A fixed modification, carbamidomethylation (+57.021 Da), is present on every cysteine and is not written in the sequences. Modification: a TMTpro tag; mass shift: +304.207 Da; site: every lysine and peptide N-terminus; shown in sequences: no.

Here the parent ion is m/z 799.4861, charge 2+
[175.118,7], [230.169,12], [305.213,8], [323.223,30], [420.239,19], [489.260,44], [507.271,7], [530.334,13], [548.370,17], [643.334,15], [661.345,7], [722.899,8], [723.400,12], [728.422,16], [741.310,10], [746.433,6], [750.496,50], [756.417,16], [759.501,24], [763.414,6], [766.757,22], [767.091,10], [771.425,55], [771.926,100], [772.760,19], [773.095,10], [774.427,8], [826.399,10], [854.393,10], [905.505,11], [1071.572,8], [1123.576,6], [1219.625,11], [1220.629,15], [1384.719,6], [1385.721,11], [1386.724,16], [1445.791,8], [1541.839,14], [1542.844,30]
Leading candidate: RS[Phospho]PVLLPK
Assignment confidence: low
Observed mass: 1596.958 Da
Marked peaks:
[175.118,7] <unassigned>, [230.169,12] <unassigned>, [305.213,8] <intact tag>, [323.223,30] <unassigned>, [420.239,19] <unassigned>, [489.260,44] <unassigned>, [507.271,7] <unassigned>, [530.334,13] <b2-H3PO4>, [548.370,17] <y2>, [643.334,15] <unassigned>, [661.345,7] <unassigned>, [722.899,8] <unassigned>, [723.400,12] <unassigned>, [728.422,16] <unassigned>, [741.310,10] <unassigned>, [746.433,6] <unassigned>, [750.496,50] <parent-H3PO4++>, [756.417,16] <unassigned>, [759.501,24] <unassigned>, [763.414,6] <unassigned>, [766.757,22] <unassigned>, [767.091,10] <unassigned>, [771.425,55] <unassigned>, [771.926,100] <unassigned>, [772.760,19] <unassigned>, [773.095,10] <unassigned>, [774.427,8] <unassigned>, [826.399,10] <unassigned>, [854.393,10] <unassigned>, [905.505,11] <unassigned>, [1071.572,8] <unassigned>, [1123.576,6] <unassigned>, [1219.625,11] <unassigned>, [1220.629,15] <unassigned>, [1384.719,6] <unassigned>, [1385.721,11] <unassigned>, [1386.724,16] <unassigned>, [1445.791,8] <unassigned>, [1541.839,14] <unassigned>, [1542.844,30] <unassigned>

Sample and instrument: Conditions of this sample: fraction: 6. The digestion used trypsin. Precursors were fragmented using HCD.